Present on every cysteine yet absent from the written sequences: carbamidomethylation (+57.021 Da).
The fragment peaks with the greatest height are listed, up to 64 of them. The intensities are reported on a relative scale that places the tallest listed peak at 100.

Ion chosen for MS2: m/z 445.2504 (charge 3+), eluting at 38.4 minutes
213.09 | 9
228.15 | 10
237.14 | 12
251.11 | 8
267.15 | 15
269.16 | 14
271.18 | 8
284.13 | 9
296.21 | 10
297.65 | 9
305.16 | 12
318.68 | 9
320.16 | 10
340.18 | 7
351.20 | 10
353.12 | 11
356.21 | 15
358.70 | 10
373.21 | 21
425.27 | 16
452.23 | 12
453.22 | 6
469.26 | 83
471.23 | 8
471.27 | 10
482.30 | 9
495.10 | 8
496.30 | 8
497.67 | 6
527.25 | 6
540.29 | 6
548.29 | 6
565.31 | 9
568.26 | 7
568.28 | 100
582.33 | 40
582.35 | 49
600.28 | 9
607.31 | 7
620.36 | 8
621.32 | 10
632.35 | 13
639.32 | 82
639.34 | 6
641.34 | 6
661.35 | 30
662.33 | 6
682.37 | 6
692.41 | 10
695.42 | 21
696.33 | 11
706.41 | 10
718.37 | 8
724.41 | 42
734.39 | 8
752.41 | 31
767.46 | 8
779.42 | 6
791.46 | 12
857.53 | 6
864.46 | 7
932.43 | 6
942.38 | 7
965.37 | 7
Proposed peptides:
1. ARQPDALIFFR | high
PTMs: none
Elemental formula: C62H96N18O15
Calculated mass: 1332.7303 Da
From protein: DNA mismatch repair protein MutS (mutS, Q9AC54)
Measured neutral mass: 1332.729 Da
Stretches of unproven order: A1-R2, P4-D5, F9-R11
Matched peaks:
213.09 | 9 <internal PD>
228.15 | 10 <b2>
237.14 | 12 <unknown>
251.11 | 8 <unknown>
267.15 | 15 <unknown>
269.16 | 14 <unknown>
271.18 | 8 <unknown>
284.13 | 9 <internal PDA>
296.21 | 10 <unknown>
297.65 | 9 <unknown>
305.16 | 12 <y2-NH3>
318.68 | 9 <unknown>
320.16 | 10 <b6++>
340.18 | 7 <unknown>
351.20 | 10 <unknown>
353.12 | 11 <unknown>
356.21 | 15 <b3>
358.70 | 10 <unknown>
373.21 | 21 <unknown>
425.27 | 16 <unknown>
452.23 | 12 <y3-NH3>
453.22 | 6 <unknown>
469.26 | 83 <y3>
471.23 | 8 <unknown>
471.27 | 10 <unknown>
482.30 | 9 <unknown>
495.10 | 8 <unknown>
496.30 | 8 <unknown>
497.67 | 6 <unknown>
527.25 | 6 <unknown>
540.29 | 6 <a5>
548.29 | 6 <unknown>
565.31 | 9 <y4-NH3>
568.26 | 7 <unknown>
568.28 | 100 <b5>
582.33 | 40 <unknown>
582.35 | 49 <y4>
600.28 | 9 <unknown>
607.31 | 7 <unknown>
620.36 | 8 <unknown>
621.32 | 10 <b6-H2O>
632.35 | 13 <unknown>
639.32 | 82 <b6>
639.34 | 6 <unknown>
641.34 | 6 <unknown>
661.35 | 30 <unknown>
662.33 | 6 <unknown>
682.37 | 6 <unknown>
692.41 | 10 <unknown>
695.42 | 21 <y5>
696.33 | 11 <unknown>
706.41 | 10 <unknown>
718.37 | 8 <unknown>
724.41 | 42 <a7>
734.39 | 8 <b7-H2O>
752.41 | 31 <b7>
767.46 | 8 <unknown>
779.42 | 6 <unknown>
791.46 | 12 <unknown>
857.53 | 6 <unknown>
864.46 | 7 <y7-NH3>
932.43 | 6 <unknown>
942.38 | 7 <unknown>
965.37 | 7 <unknown>

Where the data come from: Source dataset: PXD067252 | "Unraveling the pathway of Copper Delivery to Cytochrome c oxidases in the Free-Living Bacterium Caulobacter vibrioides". The sample is from Caulobacter vibrioides NA1000. Recorded for this sample: strain: NA1000; material: whole cells. Peptides were generated by digestion with trypsin. Acquired on timsTOF Pro.